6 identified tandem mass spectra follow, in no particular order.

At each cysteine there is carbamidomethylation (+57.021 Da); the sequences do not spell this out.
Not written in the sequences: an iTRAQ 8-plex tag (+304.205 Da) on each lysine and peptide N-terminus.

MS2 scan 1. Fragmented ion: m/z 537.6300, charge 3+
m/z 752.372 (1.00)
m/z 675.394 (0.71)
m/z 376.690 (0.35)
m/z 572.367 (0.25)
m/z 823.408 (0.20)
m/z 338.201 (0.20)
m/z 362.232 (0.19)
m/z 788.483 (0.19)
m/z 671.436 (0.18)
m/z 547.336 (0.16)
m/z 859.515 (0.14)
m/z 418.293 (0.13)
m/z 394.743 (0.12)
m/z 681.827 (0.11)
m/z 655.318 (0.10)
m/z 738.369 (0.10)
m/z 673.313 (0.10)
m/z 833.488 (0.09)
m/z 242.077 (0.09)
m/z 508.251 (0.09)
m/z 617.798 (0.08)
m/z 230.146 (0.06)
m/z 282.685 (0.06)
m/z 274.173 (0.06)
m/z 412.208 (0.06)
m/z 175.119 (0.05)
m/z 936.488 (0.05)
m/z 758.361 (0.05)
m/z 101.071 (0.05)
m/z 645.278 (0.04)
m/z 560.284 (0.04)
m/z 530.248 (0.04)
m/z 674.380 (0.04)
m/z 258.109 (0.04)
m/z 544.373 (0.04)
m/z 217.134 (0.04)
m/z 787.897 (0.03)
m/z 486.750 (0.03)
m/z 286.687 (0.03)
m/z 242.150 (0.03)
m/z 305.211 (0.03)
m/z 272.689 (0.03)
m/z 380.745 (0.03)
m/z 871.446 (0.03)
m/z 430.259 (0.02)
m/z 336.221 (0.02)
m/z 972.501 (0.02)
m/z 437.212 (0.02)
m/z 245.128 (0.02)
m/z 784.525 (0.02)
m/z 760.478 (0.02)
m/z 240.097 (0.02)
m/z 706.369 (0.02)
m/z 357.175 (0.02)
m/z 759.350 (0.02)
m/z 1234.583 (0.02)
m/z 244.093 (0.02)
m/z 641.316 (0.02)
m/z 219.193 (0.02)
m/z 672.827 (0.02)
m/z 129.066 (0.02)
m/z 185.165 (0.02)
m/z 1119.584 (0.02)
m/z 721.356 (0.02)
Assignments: 101.071 immonium Q; 175.119 y1; 217.134 internal PF-CO; 240.097 internal EQ-H2O; 242.150 internal QI; 245.128 internal PF; 258.109 internal EQ; 305.211 cleaved tag; 376.690 y6^2+; 412.208 y7^2+; 418.293 b1; 437.212 y3; 508.251 y4; 547.336 b2; 655.318 y5; 675.394 b3; 752.372 y6; 788.483 b4; 823.408 y7; 859.515 b5; 936.488 y8
Likeliest peptide: LEQIAPFAFDR
Confidence in the match: 99%

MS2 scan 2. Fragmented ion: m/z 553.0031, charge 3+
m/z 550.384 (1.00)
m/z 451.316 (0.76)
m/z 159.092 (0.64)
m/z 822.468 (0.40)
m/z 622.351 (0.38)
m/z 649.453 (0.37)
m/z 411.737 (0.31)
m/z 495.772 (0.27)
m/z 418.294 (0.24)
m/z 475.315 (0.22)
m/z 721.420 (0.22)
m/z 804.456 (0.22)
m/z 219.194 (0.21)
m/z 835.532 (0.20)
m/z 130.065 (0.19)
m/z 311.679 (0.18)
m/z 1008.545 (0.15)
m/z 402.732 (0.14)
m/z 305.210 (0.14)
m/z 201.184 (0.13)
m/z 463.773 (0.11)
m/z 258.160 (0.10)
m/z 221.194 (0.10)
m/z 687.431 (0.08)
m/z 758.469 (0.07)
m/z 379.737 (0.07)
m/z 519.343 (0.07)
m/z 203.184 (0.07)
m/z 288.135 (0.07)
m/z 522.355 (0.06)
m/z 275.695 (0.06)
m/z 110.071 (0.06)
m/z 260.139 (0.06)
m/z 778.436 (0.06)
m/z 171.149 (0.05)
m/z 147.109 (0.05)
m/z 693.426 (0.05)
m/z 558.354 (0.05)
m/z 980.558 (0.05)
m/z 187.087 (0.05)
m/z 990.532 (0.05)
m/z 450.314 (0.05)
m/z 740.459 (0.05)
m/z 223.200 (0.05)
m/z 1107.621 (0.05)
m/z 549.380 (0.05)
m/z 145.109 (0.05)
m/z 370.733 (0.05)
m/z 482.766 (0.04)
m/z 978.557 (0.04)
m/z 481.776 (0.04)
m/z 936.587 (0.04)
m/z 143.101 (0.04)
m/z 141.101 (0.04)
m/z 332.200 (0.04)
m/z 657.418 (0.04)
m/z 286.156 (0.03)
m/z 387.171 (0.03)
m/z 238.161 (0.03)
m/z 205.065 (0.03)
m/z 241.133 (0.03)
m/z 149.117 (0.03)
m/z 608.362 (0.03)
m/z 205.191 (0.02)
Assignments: 159.092 immonium W; 205.065 internal GM[Oxidation]; 258.160 internal WV-CO; 260.139 internal TW-CO; 275.695 y2^2+; 286.156 internal WV; 288.135 internal TW; 305.210 cleaved tag; 418.294 b1; 451.316 y1; 475.315 b2; 550.384 y2; 558.354 b3-CH4SO; 622.351 b3; 649.453 y3; 657.418 b4-CH4SO; 693.426 a4; 721.420 b4; 758.469 b5-CH4SO; 804.456 b5-H2O; 822.468 b5; 835.532 y4; 936.587 y5; 990.532 b6-H2O; 1008.545 b6; 1107.621 b7
Likeliest peptide: IGM[Oxidation]VTWVVK
Confidence in the match: 99%

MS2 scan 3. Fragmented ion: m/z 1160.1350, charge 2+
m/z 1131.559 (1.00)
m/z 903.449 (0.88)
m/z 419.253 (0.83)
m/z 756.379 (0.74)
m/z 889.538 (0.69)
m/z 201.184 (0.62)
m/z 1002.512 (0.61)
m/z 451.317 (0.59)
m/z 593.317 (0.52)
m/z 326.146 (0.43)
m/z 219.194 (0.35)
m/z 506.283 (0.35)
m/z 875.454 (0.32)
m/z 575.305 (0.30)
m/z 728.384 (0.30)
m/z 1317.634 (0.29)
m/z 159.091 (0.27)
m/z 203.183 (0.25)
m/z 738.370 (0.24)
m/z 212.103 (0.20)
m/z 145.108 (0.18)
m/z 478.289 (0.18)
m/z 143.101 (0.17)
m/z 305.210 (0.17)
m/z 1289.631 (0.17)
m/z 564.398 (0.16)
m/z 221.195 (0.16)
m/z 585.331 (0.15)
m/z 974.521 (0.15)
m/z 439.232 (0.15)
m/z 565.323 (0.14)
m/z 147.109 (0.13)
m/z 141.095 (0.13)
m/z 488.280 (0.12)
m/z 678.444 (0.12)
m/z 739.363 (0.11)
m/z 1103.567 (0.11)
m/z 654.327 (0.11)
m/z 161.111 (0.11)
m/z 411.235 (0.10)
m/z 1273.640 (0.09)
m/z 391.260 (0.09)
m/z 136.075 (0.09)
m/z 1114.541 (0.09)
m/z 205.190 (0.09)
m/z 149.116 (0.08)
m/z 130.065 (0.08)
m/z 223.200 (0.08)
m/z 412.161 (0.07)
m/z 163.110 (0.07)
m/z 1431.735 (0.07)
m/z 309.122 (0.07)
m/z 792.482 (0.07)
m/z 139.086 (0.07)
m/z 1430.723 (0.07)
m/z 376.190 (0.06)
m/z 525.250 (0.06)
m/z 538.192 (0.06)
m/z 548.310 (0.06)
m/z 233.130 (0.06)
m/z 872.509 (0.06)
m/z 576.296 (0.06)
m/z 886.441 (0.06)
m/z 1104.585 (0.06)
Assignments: 136.075 immonium Y; 159.091 immonium W; 212.103 internal PN; 305.210 cleaved tag; 326.146 internal PNN; 391.260 a1; 419.253 b1; 451.317 y1; 478.289 a2; 488.280 b2-H2O; 506.283 b2; 564.398 y2; 565.323 a3; 575.305 b3-H2O; 576.296 b3-NH3; 593.317 b3; 678.444 y3; 728.384 a4; 738.370 b4-H2O; 739.363 b4-NH3; 756.379 b4; 792.482 y4; 872.509 y5-NH3; 875.454 a5; 889.538 y5; 903.449 b5; 974.521 a6; 1002.512 b6; 1103.567 a7; 1114.541 b7-NH3; 1131.559 b7; 1317.634 b8; 1430.723 b9; 1431.735 b9 13C
Likeliest peptide: NSSYFVEWIPNNLK
Confidence in the match: 99%

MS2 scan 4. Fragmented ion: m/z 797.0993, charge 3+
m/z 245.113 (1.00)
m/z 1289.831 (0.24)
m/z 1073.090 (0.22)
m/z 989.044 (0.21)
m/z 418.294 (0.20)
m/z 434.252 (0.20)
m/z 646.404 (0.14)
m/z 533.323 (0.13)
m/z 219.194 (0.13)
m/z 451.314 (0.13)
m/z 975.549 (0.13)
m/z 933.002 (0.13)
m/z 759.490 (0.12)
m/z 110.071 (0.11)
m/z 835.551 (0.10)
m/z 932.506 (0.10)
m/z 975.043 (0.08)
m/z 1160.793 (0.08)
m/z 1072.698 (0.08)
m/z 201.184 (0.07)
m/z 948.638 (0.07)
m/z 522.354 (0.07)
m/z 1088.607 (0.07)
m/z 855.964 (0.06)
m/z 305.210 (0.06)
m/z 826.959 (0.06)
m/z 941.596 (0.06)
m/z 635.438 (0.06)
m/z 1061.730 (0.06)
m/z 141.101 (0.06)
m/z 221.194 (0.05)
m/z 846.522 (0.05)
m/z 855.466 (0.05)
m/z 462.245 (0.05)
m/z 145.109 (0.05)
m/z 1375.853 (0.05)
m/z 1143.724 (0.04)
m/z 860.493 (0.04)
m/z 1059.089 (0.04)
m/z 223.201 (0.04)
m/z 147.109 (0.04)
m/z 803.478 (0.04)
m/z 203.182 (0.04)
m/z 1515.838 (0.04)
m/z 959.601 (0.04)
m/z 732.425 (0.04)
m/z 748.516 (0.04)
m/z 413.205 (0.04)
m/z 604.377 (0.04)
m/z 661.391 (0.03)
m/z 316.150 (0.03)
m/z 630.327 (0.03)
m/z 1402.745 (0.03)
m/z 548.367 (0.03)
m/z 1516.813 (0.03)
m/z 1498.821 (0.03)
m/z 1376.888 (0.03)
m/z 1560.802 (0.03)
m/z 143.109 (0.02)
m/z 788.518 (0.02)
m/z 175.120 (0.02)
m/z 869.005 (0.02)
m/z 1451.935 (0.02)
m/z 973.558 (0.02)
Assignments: 110.071 immonium H; 245.113 y2; 305.210 cleaved tag; 316.150 y3; 413.205 y4; 418.294 b1; 604.377 b2; 661.391 b3; 732.425 b4; 803.478 b5; 826.959 b13^2+; 855.466 b14^2+; 855.964 b14^2+ 13C; 860.493 b6; 932.506 b16^2+; 933.002 b16^2+ 13C; 973.558 b7; 989.044 b17^2+; 1073.090 b19^2+; 1088.607 b8; 1402.745 b11; 1498.821 b12-NH3; 1515.838 b12
Likeliest peptide: IWGAAGLDINSIHGPGLPAPE
Confidence in the match: 99%

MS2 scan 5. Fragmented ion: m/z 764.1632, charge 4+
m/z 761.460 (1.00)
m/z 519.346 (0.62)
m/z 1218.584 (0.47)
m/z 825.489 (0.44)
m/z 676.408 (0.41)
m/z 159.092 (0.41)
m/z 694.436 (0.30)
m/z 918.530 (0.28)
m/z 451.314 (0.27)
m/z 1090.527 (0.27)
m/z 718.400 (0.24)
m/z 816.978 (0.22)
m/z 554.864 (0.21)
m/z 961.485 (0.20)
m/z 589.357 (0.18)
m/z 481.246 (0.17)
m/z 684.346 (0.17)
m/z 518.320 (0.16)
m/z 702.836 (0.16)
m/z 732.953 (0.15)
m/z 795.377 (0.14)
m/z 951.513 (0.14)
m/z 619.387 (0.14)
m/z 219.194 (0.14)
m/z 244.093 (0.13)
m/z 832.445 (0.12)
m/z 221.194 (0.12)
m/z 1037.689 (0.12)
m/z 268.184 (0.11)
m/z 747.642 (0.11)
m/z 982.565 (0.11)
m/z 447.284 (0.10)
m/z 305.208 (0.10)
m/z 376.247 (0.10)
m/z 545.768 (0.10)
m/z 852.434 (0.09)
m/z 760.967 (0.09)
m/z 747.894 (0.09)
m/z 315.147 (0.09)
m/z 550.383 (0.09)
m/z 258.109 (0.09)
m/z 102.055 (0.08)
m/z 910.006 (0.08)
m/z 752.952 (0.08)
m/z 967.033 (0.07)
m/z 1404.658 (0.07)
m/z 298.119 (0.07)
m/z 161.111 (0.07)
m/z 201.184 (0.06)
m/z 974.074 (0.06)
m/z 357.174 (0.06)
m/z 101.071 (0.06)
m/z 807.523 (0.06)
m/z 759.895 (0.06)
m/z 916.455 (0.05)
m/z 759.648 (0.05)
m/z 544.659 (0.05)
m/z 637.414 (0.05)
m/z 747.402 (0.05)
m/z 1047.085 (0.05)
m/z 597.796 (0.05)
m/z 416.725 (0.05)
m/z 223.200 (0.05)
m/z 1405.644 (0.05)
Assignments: 101.071 immonium Q; 102.055 immonium E; 159.092 immonium W; 244.093 internal EN; 258.109 internal EQ; 357.174 internal LNE; 376.247 b1; 447.284 b2; 451.314 y1; 518.320 b3; 519.346 y4^2+; 554.864 y5^2+; 589.357 b4; 619.387 y6^2+; 676.408 y7^2+; 718.400 b5; 732.953 y8^2+; 752.952 y9-NH3^2+; 761.460 y9^2+; 816.978 y10-NH3^2+; 825.489 y10^2+; 832.445 b6; 910.006 y11-NH3^2+; 918.530 y11^2+; 961.485 b7; 982.565 y12^2+; 1037.689 y4; 1047.085 y13^2+; 1090.527 b8; 1218.584 b9; 1404.658 b10
Likeliest peptide: AAAAENEEQWQGLNEAPGKK
Confidence in the match: 99%

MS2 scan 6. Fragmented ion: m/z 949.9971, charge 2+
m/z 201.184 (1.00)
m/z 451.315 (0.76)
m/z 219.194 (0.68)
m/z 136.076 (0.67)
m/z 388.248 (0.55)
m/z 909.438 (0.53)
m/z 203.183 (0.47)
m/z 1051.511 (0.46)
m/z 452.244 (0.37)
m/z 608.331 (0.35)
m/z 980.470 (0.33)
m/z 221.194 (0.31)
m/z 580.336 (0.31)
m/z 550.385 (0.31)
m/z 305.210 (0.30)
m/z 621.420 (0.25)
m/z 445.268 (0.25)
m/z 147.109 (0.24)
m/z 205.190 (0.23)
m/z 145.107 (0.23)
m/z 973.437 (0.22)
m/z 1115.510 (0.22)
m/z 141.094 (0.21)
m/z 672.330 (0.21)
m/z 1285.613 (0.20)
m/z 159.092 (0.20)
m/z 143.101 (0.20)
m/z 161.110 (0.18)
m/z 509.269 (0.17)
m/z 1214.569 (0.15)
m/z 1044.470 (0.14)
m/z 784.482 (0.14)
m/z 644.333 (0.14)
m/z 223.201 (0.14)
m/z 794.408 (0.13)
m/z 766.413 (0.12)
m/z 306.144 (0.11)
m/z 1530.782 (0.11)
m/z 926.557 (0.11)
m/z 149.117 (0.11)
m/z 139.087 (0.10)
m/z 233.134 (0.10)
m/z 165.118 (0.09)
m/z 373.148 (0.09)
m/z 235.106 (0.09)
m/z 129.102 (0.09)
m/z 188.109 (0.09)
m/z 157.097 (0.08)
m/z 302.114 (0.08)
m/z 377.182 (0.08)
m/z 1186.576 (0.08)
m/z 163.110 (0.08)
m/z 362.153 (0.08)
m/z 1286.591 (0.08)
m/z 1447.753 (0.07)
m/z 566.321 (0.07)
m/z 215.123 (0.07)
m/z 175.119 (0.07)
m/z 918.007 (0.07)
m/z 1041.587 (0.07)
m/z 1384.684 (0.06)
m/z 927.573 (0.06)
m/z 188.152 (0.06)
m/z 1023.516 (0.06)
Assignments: 136.076 immonium Y; 159.092 immonium W; 305.210 cleaved tag; 306.144 internal AAY; 373.148 internal WDA; 377.182 internal AAYA; 445.268 b2-CH4SO; 451.315 y1; 452.244 b1; 509.269 b2; 550.385 y2; 608.331 b3-CH4SO; 621.420 y3; 644.333 a3; 672.330 b3; 784.482 y4; 794.408 b4-CH4SO; 909.438 b5-CH4SO; 926.557 y6; 973.437 b5; 980.470 b6-CH4SO; 1041.587 y7; 1044.470 b6; 1051.511 b7-CH4SO; 1115.510 b7; 1214.569 b8-CH4SO; 1285.613 b9-CH4SO; 1384.684 b10-CH4SO; 1447.753 y10
Likeliest peptide: M[Oxidation]GYWDAAYAVK
Confidence in the match: 99%

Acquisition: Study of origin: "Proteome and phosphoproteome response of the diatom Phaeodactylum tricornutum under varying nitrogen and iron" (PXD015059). Sample species: Phaeodactylum tricornutum. Digestion enzyme: trypsin. Data acquired on LTQ Orbitrap Velos.